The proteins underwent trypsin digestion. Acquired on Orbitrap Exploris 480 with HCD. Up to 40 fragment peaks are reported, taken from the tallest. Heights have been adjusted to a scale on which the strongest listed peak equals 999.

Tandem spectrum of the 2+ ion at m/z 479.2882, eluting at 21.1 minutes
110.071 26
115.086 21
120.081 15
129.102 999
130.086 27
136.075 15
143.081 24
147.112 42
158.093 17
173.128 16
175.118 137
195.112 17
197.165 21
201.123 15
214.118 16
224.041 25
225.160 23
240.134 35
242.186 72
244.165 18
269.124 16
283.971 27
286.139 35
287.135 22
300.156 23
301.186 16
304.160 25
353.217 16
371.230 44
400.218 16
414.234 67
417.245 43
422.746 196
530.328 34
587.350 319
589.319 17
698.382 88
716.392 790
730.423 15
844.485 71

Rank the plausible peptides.
LKEGLIER
ID confidence: near certain

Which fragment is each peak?
y1 175.118
y2 304.160
y3 417.245
y4 530.328
y5 587.350
y6 716.392
y7 844.485
y7++ 422.746
b2 242.186
b3 371.230
y1-NH3 158.093
y2-NH3 287.135
y3-NH3 400.218
y6-H2O 698.382
y7-NH3++ 414.234
b2-NH3 225.160
b3-H2O 353.217
int(EGL) 300.156